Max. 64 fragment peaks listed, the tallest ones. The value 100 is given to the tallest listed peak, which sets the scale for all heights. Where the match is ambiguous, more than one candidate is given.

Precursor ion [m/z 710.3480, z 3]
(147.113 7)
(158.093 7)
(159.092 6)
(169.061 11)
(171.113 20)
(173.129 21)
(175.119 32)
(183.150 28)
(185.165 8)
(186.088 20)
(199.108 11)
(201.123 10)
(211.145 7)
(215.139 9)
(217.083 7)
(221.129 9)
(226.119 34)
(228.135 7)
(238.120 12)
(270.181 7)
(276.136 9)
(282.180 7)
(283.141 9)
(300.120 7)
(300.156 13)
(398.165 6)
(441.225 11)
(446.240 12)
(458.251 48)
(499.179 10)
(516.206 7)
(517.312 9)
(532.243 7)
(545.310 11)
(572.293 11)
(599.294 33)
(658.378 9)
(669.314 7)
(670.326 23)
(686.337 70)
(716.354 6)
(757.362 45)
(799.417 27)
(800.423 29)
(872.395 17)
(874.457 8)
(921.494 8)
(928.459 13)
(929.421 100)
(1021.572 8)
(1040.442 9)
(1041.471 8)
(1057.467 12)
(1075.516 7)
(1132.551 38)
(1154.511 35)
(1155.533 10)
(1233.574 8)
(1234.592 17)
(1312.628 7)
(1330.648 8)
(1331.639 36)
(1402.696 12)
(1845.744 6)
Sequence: LGVAGFITDTPQGDSAFNYR
Probability: 99%
Theoretical neutral mass: 2128.0225 Da
Precursor error: -0.2 ppm
Intensity explained: 39%
Bond coverage: 12 of 19
Protein: 37S ribosomal protein mrp51 (BJF96_g8574, A0A2J8F1V8)
Residues whose order the peaks leave open: L1-G2, A4-F6, I7-D9, F17-Y19
Marked peaks:
| m/z | ion |
|---|---|
| 158.093 | y1-NH3 |
| 171.113 | b2 |
| 175.119 | y1 |
| 228.135 | internal-GVA |
| 270.181 | b3 |
| 276.136 | internal-AGF |
| 283.141 | internal-PQG |
| 300.156 | y4(2+) |
| 398.165 | internal-PQGD |
| 517.312 | a6 |
| 545.310 | b6 |
| 599.294 | y4 |
| 670.326 | y5 |
| 757.362 | y6 |
| 872.395 | y7 |
| 874.457 | b9 |
| 929.421 | y8 |
| 1040.442 | y9-NH3 |
| 1057.467 | y9 |
| 1154.511 | y10 |

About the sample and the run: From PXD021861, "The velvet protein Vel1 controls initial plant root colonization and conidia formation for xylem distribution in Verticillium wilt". The specimen is from Verticillium dahliae JR2. Conditions of this sample: strain: JR2; material: mycelium; medium: potato dextrose medium; time: 72 h growth; extract: GFP-Trap affinity pull-down. Digestion: trypsin. Instrument | Q Exactive HF. Multiply charged fragments may be listed at their singly charged m/z, since the data were charge-deconvoluted.